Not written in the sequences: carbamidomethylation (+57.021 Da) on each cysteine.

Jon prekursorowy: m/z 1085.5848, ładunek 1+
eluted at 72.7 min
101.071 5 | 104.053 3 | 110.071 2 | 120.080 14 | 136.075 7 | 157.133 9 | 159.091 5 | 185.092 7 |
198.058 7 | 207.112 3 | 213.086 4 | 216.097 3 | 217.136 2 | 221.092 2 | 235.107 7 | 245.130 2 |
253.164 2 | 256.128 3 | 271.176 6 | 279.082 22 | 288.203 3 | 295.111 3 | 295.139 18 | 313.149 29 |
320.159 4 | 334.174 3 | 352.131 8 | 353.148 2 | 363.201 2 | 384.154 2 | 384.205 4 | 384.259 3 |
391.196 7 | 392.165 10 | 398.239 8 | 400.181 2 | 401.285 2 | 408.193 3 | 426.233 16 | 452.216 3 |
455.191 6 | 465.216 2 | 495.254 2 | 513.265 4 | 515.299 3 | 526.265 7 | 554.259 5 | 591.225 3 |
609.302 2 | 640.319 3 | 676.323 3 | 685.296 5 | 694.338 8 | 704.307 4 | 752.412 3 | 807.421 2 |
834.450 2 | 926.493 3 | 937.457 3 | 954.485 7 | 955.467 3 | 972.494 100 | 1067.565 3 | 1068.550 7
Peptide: YAVGYMLRL
Confidence: near certain, 99%
Modified residues: none | Elemental formula: C51H80N12O12S | Explained intensity: 19% | Bond coverage: 7 of 8 | Residues whose order the peaks leave open: Y1-A2
Peak annotations: 104.053 (immonium M), 136.075 (immonium Y), 207.112 (a2+), 235.107 (b2+), 288.203 (y2+), 334.174 (b3+), 363.201 (a4+), 391.196 (b4+), 401.285 (y3+), 515.299 (y4-NH3+), 526.265 (a5+), 554.259 (b5+), 685.296 (b6+), 752.412 (y6+), 834.450 (y7-NH3+), 926.493 (a8+), 937.457 (b8-NH3+), 954.485 (b8+), 1067.565 (precursor-H2O+), 1068.550 (precursor-NH3+)
Likely also present: M(ox)MIPSQISY, charge 1, m/z 1085.50; its peaks: 279.082 (b2+), 392.165 (b3+), 694.338 (y6+), 704.307 (b6+), 807.421 (y7+)

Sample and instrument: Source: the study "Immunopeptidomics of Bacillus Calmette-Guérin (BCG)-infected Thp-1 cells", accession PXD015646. Conditions of this sample: organism: Homo sapiens infected with Mycobacterium bovis BCG; strain: THP-1; material: macrophage-like cells (PMA-differentiated); treatment: infection with BCG-GFP; extract: HLA class I-bound peptides (W6/32 immunoprecipitation); fraction: pooled even HPLC fractions. The peptides under study were measured in the absence of a protease digestion step. Which instrument? Orbitrap Fusion Lumos.